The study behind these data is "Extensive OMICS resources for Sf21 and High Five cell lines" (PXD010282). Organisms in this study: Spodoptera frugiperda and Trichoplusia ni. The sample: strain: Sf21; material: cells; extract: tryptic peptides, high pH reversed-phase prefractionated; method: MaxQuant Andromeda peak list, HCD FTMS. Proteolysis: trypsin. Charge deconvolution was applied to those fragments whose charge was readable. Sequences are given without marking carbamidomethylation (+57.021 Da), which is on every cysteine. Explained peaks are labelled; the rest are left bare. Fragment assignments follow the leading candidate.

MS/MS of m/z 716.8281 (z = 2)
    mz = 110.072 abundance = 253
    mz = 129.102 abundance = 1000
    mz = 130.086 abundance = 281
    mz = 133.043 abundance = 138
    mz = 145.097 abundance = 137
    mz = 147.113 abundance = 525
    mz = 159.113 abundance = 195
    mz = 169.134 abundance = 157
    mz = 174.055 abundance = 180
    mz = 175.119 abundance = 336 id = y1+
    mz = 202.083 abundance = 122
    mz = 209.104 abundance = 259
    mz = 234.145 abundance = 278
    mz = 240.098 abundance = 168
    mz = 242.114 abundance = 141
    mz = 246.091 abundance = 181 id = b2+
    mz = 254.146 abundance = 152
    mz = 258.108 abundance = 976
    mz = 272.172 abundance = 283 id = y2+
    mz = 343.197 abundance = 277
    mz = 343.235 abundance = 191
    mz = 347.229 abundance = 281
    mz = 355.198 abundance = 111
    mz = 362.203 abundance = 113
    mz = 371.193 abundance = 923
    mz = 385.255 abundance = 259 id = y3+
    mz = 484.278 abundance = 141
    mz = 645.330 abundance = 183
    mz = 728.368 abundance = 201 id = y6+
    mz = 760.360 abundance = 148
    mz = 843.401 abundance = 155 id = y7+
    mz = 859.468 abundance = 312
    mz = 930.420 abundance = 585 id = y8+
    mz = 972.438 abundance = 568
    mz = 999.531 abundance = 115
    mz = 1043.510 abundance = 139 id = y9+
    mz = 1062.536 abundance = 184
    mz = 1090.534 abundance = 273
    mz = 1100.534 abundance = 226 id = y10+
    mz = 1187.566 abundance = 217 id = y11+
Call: MNSGISDNNDLPR [very strong]
Mods: none
Molecular formula: C56H93N19O23S
Precursor mass error: +0.3 ppm
Share of listed intensity explained: 23%
Cleavages seen: 9 of 12
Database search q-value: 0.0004
Species: Spodoptera frugiperda
Measured neutral mass: 1431.642 Da